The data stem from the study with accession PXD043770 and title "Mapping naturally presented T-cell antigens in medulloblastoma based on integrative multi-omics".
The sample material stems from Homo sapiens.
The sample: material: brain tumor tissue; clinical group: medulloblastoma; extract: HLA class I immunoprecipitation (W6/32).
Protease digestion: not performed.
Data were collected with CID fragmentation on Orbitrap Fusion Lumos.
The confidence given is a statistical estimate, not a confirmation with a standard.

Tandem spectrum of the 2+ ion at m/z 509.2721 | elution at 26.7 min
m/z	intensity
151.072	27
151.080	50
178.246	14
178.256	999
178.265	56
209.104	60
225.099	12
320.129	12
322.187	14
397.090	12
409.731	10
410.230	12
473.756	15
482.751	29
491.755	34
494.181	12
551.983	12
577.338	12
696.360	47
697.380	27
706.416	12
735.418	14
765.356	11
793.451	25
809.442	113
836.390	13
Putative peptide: AHIKVGETY
Certainty: very strong, 99%
Monoisotopic mass: 1016.5291 Da
Backbone bonds with an ion: 4 of 8
Source protein: PAN2-PAN3 deadenylation complex catalytic subunit PAN2 (PAN2, Q504Q3)
Species: Homo sapiens
Ions assigned: y6 = 696.360 | y7 +I = 809.442 | y8²⁺ +H = 473.756 | b2 +AH = 209.104 | b3 +I = 322.187 | b7 = 735.418 | b8-H2O²⁺ = 409.731